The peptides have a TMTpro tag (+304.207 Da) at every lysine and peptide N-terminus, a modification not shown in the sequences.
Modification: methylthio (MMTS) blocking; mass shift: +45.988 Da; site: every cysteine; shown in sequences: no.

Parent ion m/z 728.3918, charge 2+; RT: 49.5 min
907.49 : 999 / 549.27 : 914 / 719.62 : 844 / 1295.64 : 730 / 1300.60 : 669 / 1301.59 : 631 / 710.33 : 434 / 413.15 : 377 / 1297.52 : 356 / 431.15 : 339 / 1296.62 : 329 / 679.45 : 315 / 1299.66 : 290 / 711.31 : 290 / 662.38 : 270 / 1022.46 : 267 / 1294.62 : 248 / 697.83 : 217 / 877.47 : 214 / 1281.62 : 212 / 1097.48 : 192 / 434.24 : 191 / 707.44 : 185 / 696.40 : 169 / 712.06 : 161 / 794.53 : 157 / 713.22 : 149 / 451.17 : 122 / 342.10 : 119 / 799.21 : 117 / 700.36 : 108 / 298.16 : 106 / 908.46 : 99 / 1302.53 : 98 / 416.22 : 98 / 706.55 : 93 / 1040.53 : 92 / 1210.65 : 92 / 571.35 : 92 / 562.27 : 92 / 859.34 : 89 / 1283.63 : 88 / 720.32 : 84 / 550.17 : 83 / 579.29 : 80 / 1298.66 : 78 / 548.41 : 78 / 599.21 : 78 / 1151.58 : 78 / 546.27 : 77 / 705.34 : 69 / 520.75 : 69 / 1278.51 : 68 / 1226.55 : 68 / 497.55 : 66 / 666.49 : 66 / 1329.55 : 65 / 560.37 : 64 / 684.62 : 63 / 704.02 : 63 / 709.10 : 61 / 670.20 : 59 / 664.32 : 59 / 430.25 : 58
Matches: {"EDISQYGIAR": 0.99}
Molecular formula: C57[13C]7H103N15[15N]2O21; Calculated monoisotopic mass: 1454.7690 Da; Bond coverage: 9 of 9; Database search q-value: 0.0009; Protein: Centriolar satellite-associated tubulin polyglutamylase complex regulator 1 (CSTPP1, Q9H6J7); Order not fixed by the main ion series: none
Fragment matches:
416.22 → y4
434.24 → b1
549.27 → b2
550.17 → b2 isotope
562.27 → y5-NH3
579.29 → y5
662.38 → b3
707.44 → y6
719.62 → precursor-H2O++
794.53 → y7
859.34 → b5-H2O
877.47 → b5
907.49 → y8
908.46 → y8 isotope
1022.46 → y9 or b6-H2O
1040.53 → b6
1097.48 → b7
1210.65 → b8
1281.62 → b9

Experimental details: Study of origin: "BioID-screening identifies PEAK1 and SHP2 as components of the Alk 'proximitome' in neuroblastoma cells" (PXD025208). Species of origin: Homo sapiens. enzyme=trypsin. Recorded with CID fragmentation (instrument: Orbitrap Fusion Lumos). The fragment scans are low resolution (about ±0.5 m/z).